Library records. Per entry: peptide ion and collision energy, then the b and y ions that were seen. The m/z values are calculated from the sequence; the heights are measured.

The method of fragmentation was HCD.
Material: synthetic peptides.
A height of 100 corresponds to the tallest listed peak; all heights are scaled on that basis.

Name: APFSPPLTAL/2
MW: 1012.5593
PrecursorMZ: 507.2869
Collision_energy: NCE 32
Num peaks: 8
132.102 100 y1
169.097 19 b2
203.139 61 y2
403.198 16 b4
500.250 28 b5
597.303 19 b6
710.387 47 b7
811.435 34 b8

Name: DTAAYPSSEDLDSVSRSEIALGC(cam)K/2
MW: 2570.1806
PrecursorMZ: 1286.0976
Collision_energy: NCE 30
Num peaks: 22
147.113 3 y1
217.082 3 b2
288.119 21 b3
307.143 10 y2
359.156 68 b4
364.165 31 y3
477.249 17 y4
522.219 19 b5
548.286 26 y5
661.370 11 y6
767.898 3 y14 2+
877.445 4 y8
933.449 3 y17 2+
1025.491 100 y19 2+
1033.546 3 y9
1107.023 38 y20 2+
1120.578 6 y10
1142.542 15 y21 2+
1178.060 11 y22 2+
1228.584 31 y23 2+
1306.678 15 y12
1534.789 3 y14

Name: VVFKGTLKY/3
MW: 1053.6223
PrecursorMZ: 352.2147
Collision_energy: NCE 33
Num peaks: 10
182.081 100 y1
199.144 15 b2
310.176 85 y2
355.216 23 y6 2+
423.260 15 y3
428.750 10 y7 2+
524.308 12 y4
581.329 68 y5
709.424 54 y6
856.493 33 y7

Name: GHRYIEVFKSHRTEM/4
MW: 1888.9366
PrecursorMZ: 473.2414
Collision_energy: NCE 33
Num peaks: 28
150.058 43 y1
176.098 17 b3 2+
195.088 33 b2
257.630 31 b4 2+
314.172 31 b5 2+
337.158 26 y5 2+
351.189 27 b3
378.693 91 b6 2+
380.674 36 y6 2+
428.227 32 b7 2+
444.721 25 y7 2+
452.239 16 b11 3+
514.252 36 b4
518.256 58 y8 2+
536.250 33 y4
565.809 11 b9 2+
565.959 65 y13 3+
567.790 29 y9 2+
580.969 17 b14 3+
611.646 13 y14 3+
627.336 21 b5
632.311 60 y10 2+
673.309 55 y5
756.379 56 b6
760.341 100 y6
855.447 30 b7
888.436 19 y7
1002.516 12 b8

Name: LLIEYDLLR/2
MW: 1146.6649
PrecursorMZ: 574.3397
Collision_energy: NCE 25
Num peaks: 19
175.119 3 y1
227.175 70 b2
288.203 2 y2
340.192 1 y5 2+
340.259 9 b3
401.287 4 y3
404.714 1 y6 2+
461.256 25 y7 2+
469.302 5 b4
516.314 9 y4
517.798 4 y8 2+
632.365 1 b5
679.377 40 y5
747.392 1 b6
808.420 62 y6
860.476 1 b7
921.504 100 y7
973.560 1 b8
1034.588 8 y8

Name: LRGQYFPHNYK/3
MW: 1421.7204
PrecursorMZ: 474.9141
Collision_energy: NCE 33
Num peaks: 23
147.113 17 y1
228.140 3 b4 2+
270.192 4 b2
281.143 5 y4 2+
309.672 3 b5 2+
310.176 7 y2
327.214 4 b3
329.669 32 y5 2+
383.206 4 b6 2+
403.203 1 y6 2+
424.219 36 y3
431.732 2 b7 2+
455.272 68 b4
500.262 8 b8 2+
557.283 10 b9 2+
561.278 35 y4
618.336 100 b5
638.815 1 b10 2+
658.331 81 y5
765.404 24 b6
805.399 2 y6
862.457 1 b7
999.516 1 b8

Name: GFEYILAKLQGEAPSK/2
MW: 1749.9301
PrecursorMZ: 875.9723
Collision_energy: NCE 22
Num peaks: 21
147.113 5 y1
331.198 100 y3
334.140 10 b3
402.235 77 y4
497.203 33 b4
531.277 6 y5
588.299 41 y6
610.287 41 b5
709.406 24 y13 2+
716.357 28 y7
723.371 35 b6
773.927 10 y14 2+
794.408 39 b7
829.441 71 y8
957.536 50 y9
1028.573 59 y10
1035.587 23 b9
1141.658 55 y11
1163.646 9 b10
1349.710 31 b12
1420.747 31 b13

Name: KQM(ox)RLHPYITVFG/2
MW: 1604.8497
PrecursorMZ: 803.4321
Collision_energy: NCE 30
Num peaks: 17
223.108 34 y2
322.176 6 y3
405.724 14 b6 2+
454.250 12 b7 2+
535.782 88 b8 2+
592.324 79 b9 2+
601.838 64 y10 2+
642.848 100 b10 2+
673.381 9 b5
692.382 91 b11 2+
739.385 4 y12 2+
765.916 32 b12 2+
796.424 12 y7
810.440 92 b6
1070.556 6 b8
1183.641 9 b9
1202.668 6 y10

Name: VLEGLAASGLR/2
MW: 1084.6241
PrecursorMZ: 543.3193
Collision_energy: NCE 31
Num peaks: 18
175.119 7 y1
213.160 60 b2
288.203 1 y2
342.202 7 b3
344.211 1 y7 2+
345.224 7 y3
399.224 12 b4
432.257 23 y4
437.243 2 y9 2+
493.785 5 y10 2+
503.294 38 y5
512.308 4 b5
574.331 68 y6
583.345 2 b6
687.415 13 y7
744.436 62 y8
873.479 100 y9
986.563 9 y10

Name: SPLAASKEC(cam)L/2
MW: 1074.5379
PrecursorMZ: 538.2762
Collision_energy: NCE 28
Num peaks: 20
132.102 5 y1
185.092 42 b2
292.133 9 y2
298.176 40 b3
369.213 25 b4
392.714 1 b8 2+
421.175 3 y3
440.250 11 b5
446.234 4 y8 2+
472.729 9 b9 2+
494.760 41 y9 2+
527.282 2 b6
549.270 12 y4
636.302 36 y5
655.377 2 b7
707.339 73 y6
778.376 100 y7
784.420 5 b8
891.460 43 y8
944.451 5 b9